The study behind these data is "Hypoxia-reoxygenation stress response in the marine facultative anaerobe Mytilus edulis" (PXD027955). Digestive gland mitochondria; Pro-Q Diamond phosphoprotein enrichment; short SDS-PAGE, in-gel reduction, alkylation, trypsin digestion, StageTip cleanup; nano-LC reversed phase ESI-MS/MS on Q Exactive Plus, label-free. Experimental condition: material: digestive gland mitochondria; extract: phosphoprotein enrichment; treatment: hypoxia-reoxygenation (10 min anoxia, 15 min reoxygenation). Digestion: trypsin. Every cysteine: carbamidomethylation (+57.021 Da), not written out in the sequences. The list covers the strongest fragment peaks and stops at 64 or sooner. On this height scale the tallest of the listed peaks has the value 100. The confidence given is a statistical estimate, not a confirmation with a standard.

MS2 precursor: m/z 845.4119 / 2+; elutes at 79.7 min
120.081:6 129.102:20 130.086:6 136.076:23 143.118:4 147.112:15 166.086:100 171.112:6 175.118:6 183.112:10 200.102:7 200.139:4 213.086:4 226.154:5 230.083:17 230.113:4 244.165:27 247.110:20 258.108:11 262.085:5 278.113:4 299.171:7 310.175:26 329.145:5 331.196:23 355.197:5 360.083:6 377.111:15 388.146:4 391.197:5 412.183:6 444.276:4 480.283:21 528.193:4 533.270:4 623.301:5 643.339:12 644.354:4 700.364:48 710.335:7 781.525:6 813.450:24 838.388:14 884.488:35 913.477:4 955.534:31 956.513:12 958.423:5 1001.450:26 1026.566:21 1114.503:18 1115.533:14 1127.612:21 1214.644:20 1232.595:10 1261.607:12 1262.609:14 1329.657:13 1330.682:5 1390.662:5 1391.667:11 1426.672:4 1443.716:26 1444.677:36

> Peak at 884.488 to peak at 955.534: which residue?
Observed 71.046, residue mass 71.037, matched to alanine (A).

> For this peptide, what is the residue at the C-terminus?
Lysine, K.

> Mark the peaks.
147.112 → y1 +K
310.175 → y2 +Y
480.283 → y4 +GI
643.339 → y5 +Y
700.364 → y6 +G
813.450 → y7 +L
884.488 → y8 +A
955.534 → y9 +A
1026.566 → y10 +A
1127.612 → y11 +T
1214.644 → y12 +S
1329.657 → y13 +D
1443.716 → y14 +N
247.110 → b2 +VM[Oxidation]
129.102 → y1-H2O
130.086 → y1-NH3
1426.672 → y14-NH3
183.112 → b2-CH4SO
412.183 → b4-CH4SO
143.118 → internal LG-CO
171.112 → internal LG
262.085 → internal M[Oxidation]N
278.113 → internal GYG
377.111 → internal M[Oxidation]ND
391.197 → internal LGYG
136.076 → Imm-Y

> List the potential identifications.
1. VM[Oxidation]NDSTAAALGYGIYK 0.99

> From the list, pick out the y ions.
y1, y2, y4, y5, y6, y7, y8, y9, y10, y11, y12, y13 and y14.

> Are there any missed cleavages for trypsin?
Missed cleavages: none.

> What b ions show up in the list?
b2.

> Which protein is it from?
HSPA4 (MEDL_61078, A0A8S3UTD7), residues 185 to 200; it is shared, with other genes numbering 1.